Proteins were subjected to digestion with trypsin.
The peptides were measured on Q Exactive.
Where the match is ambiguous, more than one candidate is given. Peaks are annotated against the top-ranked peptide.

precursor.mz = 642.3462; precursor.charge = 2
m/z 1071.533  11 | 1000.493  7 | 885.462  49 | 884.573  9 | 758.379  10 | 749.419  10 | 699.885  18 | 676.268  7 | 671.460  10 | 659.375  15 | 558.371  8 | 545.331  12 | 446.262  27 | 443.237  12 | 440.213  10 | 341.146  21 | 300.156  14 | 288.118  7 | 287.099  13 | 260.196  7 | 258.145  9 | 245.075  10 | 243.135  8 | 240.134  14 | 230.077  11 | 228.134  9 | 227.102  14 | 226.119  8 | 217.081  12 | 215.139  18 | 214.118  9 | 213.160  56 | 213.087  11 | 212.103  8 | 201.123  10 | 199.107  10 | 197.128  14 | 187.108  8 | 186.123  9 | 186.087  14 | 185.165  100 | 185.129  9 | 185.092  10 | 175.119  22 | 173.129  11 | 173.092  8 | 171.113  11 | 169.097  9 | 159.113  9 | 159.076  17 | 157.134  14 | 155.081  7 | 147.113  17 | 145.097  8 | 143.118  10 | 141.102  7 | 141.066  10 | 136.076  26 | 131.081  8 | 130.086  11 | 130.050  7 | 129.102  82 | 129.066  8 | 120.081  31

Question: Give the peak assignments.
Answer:
m/z 147.113: y1 +K
m/z 446.262: y4 +GLE
m/z 545.331: y5 +V
m/z 659.375: y6 +N
m/z 885.462: y8 +PE
m/z 443.237: y8^2+
m/z 1000.493: y9 +D
m/z 1071.533: y10 +A
m/z 213.160: b2 +VL
m/z 129.102: y1-18
m/z 130.086: y1-17
m/z 258.145: y2-18
m/z 185.165: a2
m/z 300.156: int LAD
m/z 341.146: int PEN
m/z 440.213: int PENV

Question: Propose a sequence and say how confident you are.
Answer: VLADPENVGLEK
Conf.: 0.99
Not ruled out: none

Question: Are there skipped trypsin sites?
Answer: None present.